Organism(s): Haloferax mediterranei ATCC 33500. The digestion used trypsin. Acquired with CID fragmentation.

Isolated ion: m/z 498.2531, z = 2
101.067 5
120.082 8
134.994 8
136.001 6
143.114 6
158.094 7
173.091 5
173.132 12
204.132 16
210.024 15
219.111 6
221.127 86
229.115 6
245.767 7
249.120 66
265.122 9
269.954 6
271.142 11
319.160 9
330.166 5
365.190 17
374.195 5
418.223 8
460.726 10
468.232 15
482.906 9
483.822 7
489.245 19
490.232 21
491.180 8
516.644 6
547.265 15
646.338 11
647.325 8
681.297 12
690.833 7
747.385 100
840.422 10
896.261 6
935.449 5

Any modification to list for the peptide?
Yes. Modification list: deamidation on N7.

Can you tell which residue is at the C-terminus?
It is lysine (K).

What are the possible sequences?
{"TFTVEVN[+0.9840]GK": 0.99}

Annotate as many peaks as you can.
747.385 is y7 | 221.127 is a2 | 249.120 is b2 | 489.245 is p-H2O²⁺ | 365.190 is y7-H2O²⁺ | 204.132 is y2 | 547.265 is y5 | 646.338 is y6 | 319.160 is y3 | 120.082 is immonium F | 418.223 is y4 | 229.115 is int. VE | 374.195 is y7²⁺ | 330.166 is int. TVE

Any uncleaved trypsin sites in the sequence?
Count: 0.

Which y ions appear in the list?
y2, y3, y4, y5, y6 and y7.

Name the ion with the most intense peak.
It is y7 at m/z 747.385: the last 7 residues (TVEVNGK), charge 1+.

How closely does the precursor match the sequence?
We calculate m/z 498.2558, so the error is -5.5 ppm.